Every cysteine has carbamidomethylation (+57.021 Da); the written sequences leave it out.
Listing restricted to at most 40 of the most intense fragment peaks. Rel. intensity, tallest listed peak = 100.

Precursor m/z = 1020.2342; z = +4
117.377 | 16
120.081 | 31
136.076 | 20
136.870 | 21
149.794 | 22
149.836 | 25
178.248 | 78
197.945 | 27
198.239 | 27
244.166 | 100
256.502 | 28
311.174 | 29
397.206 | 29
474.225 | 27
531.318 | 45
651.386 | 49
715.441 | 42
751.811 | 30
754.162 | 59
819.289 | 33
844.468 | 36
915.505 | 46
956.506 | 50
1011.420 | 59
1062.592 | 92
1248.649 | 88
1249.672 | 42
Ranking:
#1 LMTSLVPNVLQVCNETSDEDDSDGPLGEFAELASSLPK | 60%
Precursor neutral mass: 4076.908 Da
Interpreted peaks: 120.081 -> immonium F | 244.166 -> y2 | 311.174 -> internal-VPN | 531.318 -> y5 | 651.386 -> internal-PNVLQV | 715.441 -> y7 | 844.468 -> y8 | 915.505 -> y9 | 1062.592 -> y10 | 1248.649 -> y12

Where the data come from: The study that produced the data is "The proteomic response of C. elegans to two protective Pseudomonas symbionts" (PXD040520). Sample: Caenorhabditis elegans. Experimental condition: material: whole body; genotype: wild type; treatment: Escherichia coli OP50 (control); time: 12 h post L4 (young adult); medium: peptone-free medium plates. Cleavage enzyme: trypsin. Spectra from Orbitrap Fusion Lumos, fragmentation method HCD.